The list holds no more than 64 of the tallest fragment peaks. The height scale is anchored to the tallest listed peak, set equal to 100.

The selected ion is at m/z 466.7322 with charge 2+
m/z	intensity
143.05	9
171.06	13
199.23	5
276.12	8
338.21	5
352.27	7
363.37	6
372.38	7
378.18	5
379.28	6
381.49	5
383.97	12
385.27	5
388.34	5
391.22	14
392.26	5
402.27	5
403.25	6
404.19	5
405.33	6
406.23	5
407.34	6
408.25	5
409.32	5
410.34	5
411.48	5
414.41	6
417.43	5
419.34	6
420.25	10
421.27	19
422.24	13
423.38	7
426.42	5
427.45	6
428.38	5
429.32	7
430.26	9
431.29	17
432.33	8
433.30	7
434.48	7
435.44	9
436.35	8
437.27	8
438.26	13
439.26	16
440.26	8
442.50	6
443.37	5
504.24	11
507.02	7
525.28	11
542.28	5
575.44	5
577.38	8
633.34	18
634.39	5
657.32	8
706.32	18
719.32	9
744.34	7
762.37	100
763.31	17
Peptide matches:
- AVEELDEK (secure)
Modified residues: none
Molecular formula: C39H65N9O17
Calculated mass: 931.4498 Da
Backbone bonds with an ion: 6 of 7
Protein match: Polyadenylate-binding protein (TCDM_00069, V5DUJ1)
Taxon: Trypanosoma cruzi
Precursor neutral mass: 931.450 Da
Residues whose order the peaks leave open: E7-K8
Fragment annotation:
  276.12 y2
  391.22 y3
  504.24 y4
  633.34 y5
  762.37 y6
  431.29 y7++
  171.06 b2
  429.32 b4
  542.28 b5
  657.32 b6
  744.34 y6-H2O
  143.05 a2
  392.26 y3 isotope
  634.39 y5 isotope
  763.31 y6 isotope

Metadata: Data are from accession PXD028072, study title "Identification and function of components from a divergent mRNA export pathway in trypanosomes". The sample originates from Trypanosoma cruzi Dm28c. Digestion of the proteins employed trypsin. Analysis was carried out on LTQ Orbitrap XL ETD. MS2 resolution: low (0.5 m/z tolerance).